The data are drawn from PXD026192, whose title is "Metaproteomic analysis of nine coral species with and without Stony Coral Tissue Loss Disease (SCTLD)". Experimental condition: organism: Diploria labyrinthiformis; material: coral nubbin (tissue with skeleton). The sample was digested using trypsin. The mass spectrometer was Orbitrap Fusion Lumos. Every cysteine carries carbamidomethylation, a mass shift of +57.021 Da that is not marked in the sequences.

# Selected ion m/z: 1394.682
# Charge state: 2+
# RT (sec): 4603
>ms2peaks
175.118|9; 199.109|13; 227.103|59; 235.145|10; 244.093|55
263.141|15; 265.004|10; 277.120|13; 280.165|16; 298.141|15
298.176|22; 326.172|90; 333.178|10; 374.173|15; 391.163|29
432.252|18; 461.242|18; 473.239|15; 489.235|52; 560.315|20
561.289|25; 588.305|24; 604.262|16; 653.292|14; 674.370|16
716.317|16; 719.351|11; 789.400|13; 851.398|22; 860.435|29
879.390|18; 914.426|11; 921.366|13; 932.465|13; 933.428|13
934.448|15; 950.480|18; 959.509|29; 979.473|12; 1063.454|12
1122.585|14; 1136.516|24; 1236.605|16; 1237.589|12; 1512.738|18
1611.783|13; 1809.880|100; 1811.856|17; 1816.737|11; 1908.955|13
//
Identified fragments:
- 333.178: y3
- 432.252: y4
- 561.289: y5
- 674.370: y6
- 789.400: y7
- 860.435: y8
- 959.509: y9
- 1122.585: y10
- 1236.605: y11
- 1512.738: y13
- 1611.783: y14
- 1809.880: y16
- 1908.955: y17
- 244.093: b2
- 391.163: b3
- 716.317: b6
- 879.390: b7
- 851.398: a7
- 280.165: internal-VPT-H2O
- 298.176: internal-VPT
- 326.172: internal-PEV
- 374.173: internal-FPE
- 461.242: internal-YVPT
- 473.239: internal-FPEV
- 489.235: internal-PEVY
- 588.305: internal-PEVYV
Best hit: DQFPEVYVPTVFENYVADIEVEGK as its M+1 isotope
Estimated confidence: very likely
Theoretical neutral mass: 2786.3327 Da; Intensity explained: 65%; Neutral mass: 2787.349 Da (M+1 peak); Residues the ladder does not order: D1-Q2, P4-V6, P9-T10, F12-E13, E22-K24